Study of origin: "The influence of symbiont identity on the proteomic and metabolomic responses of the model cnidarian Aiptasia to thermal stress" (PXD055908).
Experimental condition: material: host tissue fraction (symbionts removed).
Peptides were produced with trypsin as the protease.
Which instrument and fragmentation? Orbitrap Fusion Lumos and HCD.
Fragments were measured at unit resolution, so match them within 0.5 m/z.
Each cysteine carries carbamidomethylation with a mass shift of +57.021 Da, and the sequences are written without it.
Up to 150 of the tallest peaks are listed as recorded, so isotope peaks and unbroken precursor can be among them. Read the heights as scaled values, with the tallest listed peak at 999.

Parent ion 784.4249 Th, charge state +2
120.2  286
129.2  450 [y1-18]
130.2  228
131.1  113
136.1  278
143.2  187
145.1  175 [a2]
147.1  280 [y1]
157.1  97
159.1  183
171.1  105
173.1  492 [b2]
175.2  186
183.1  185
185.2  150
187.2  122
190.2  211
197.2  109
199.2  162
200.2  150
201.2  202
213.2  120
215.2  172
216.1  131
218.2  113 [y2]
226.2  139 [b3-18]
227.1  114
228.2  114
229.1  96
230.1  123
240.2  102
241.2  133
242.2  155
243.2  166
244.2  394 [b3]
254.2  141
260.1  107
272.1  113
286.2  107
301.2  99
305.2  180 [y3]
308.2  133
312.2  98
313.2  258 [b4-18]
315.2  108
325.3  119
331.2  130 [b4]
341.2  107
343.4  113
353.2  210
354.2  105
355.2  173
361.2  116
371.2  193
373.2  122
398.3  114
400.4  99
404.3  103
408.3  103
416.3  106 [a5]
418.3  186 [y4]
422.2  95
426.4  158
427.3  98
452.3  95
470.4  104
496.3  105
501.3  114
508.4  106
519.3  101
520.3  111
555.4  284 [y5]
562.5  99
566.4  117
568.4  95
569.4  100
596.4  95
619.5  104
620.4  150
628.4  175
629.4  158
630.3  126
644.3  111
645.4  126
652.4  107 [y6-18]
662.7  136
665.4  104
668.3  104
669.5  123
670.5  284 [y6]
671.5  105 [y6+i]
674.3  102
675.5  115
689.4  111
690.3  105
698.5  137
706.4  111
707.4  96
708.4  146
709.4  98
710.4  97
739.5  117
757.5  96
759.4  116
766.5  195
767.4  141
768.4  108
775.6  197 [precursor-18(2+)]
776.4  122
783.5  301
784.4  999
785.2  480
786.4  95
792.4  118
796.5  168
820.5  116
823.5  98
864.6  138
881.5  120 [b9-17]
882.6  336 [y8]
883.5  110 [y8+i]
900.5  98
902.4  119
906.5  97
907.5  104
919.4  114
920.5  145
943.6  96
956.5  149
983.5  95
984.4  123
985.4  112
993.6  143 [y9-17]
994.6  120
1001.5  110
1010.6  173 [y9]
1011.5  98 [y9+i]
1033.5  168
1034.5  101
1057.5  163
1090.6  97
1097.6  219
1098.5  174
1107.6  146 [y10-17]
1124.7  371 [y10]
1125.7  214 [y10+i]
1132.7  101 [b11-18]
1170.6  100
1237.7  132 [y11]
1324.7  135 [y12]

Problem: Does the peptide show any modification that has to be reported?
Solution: Nope.

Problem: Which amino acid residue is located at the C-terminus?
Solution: Residue: lysine (K).

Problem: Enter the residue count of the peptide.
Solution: A total of 15 residues.

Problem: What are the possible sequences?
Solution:
1. TAASLNQVLDHLSAK: very strong

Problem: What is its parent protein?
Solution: non-specific serine/threonine protein kinase (A0A913XI92), residues 434 to 448; it is shared, with other genes numbering 4.

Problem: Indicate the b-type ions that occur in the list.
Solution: b2, b3 and b4.